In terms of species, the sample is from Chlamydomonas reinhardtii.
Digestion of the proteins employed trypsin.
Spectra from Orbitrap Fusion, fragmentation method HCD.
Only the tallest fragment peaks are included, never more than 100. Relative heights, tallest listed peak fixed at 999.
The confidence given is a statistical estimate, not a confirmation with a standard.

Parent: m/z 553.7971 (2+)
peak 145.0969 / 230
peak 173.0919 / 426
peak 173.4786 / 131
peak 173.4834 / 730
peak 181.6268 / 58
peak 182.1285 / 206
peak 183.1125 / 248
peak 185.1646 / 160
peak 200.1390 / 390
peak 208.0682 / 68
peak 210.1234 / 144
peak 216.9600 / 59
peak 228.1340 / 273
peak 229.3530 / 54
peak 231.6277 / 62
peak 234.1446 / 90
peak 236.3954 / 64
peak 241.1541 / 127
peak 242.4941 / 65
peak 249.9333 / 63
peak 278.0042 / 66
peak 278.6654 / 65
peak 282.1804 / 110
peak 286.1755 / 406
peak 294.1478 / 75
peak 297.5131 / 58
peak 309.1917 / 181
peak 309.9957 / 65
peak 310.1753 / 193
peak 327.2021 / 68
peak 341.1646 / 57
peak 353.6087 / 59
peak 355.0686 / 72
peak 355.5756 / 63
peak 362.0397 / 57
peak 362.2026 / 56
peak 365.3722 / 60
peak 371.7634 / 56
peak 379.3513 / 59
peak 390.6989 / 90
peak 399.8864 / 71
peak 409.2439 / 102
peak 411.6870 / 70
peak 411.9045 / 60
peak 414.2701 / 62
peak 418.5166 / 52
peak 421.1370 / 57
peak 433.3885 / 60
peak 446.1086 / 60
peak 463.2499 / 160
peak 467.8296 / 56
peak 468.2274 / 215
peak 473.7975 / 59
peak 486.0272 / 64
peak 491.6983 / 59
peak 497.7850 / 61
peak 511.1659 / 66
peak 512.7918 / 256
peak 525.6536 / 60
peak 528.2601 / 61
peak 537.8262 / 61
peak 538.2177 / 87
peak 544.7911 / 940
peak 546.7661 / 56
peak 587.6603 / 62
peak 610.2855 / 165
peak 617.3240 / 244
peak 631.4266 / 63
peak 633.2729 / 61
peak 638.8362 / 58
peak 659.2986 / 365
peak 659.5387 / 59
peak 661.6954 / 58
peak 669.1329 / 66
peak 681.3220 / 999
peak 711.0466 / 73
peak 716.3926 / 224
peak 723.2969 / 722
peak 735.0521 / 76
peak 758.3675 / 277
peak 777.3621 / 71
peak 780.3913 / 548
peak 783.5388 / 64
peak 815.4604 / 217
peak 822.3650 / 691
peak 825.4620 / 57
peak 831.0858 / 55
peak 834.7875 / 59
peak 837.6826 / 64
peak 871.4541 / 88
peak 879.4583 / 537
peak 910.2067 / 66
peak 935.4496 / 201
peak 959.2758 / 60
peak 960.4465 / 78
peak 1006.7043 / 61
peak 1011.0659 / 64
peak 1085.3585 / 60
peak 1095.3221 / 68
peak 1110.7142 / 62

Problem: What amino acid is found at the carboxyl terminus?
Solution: Lysine, K.

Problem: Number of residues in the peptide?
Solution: 11 residues.

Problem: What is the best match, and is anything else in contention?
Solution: QVVVAM[+15.9949]TGASK
Match confidence: 0.99
Could also be: none in contention

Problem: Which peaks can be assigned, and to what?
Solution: 200.1390 a2, 210.1234 b2-H2O, 228.1340 b2, 234.1446 y2, 309.1917 b3-H2O, 310.1753 b3-NH3, 327.2021 b3, 341.1646 y7++, 362.2026 y4, 390.6989 y8++, 409.2439 b4-NH3, 463.2499 y5, 544.7911 precursor-H2O++, 610.2855 y6, 617.3240 y7-CH4SO, 681.3220 y7, 716.3926 y8-CH4SO, 780.3913 y8, 815.4604 y9-CH4SO, 879.4583 y9

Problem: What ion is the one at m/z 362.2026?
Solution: The ion y4 gives the peak at m/z 362.2026; it corresponds to the last 4 residues (GASK), charge 1+.

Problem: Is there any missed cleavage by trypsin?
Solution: None present.

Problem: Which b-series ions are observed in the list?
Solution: b2 and b3.